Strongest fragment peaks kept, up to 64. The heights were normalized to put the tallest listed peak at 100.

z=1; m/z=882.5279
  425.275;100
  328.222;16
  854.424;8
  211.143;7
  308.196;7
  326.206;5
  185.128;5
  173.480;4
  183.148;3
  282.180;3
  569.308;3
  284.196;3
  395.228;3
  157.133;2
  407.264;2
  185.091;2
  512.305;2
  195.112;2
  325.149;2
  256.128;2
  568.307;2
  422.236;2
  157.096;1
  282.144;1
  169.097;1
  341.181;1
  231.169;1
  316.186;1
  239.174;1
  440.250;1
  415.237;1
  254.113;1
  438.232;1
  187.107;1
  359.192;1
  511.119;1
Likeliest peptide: ALVSSPPLV
Reliability: secure, 99%
Alternatives: -
PTMs: none
Molecular formula: C41H71N9O12
Explained intensity: 80%
Backbone bonds with an ion: 6 of 8
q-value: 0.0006
Order taken from the database: A1-L2, L8-V9
Marked peaks:
231.169: y2
328.222: y3
425.275: y4
512.305: y5
185.128: b2
284.196: b3
407.264: y4-H2O
440.250: b5-H2O
157.133: a2
157.096: int(SP-CO)
169.097: int(VS-H2O)
183.148: int(PL-CO)
185.091: int(SP)
187.107: int(VS)
195.112: int(PP)
211.143: int(PL)
282.144: int(SPP)
308.196: int(PPL)
395.228: int(SPPL)

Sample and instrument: The sample comes from Homo sapiens. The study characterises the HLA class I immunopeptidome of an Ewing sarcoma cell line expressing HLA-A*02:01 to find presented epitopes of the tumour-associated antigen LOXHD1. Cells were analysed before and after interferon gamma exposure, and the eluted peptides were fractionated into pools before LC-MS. Protease digestion: not performed. Instrument of acquisition: Orbitrap Fusion.